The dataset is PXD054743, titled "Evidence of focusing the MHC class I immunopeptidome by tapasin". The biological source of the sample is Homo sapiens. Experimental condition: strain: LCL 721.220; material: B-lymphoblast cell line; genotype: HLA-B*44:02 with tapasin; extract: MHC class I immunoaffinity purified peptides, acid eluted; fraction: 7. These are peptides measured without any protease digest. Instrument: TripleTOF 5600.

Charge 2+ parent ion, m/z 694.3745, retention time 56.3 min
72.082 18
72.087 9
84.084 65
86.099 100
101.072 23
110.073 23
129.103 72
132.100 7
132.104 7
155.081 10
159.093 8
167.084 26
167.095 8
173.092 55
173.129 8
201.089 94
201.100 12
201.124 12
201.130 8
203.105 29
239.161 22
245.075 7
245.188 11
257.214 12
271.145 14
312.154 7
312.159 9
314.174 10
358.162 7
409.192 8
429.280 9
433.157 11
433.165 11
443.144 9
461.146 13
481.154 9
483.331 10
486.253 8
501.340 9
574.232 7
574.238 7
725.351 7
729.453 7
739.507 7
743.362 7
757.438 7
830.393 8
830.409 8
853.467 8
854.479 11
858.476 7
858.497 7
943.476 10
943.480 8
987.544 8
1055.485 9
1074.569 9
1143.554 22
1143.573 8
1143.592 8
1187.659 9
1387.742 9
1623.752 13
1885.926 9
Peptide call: AELSEEDLKQLL [99%]
Mods: none; Formula: C60H102N14O23; Monoisotopic mass: 1386.7242 Da; Share of listed intensity explained: 39%; Backbone bonds with an ion: 8 of 11; Source protein: NAD kinase 2, mitochondrial (NADK2, Q4G0N4); Protein's organism: Homo sapiens
Peaks accounted for:
86.099 immonium L/I
201.089 b2
173.092 a2
101.072 immonium Q
1143.554 b10
245.188 y2
314.174 b3
483.331 y4-18
1387.742 prec
501.340 y4
1074.569 y9
1187.659 y10
987.544 y8
132.100 y1
858.497 y7
358.162 int(EDL)
729.453 y6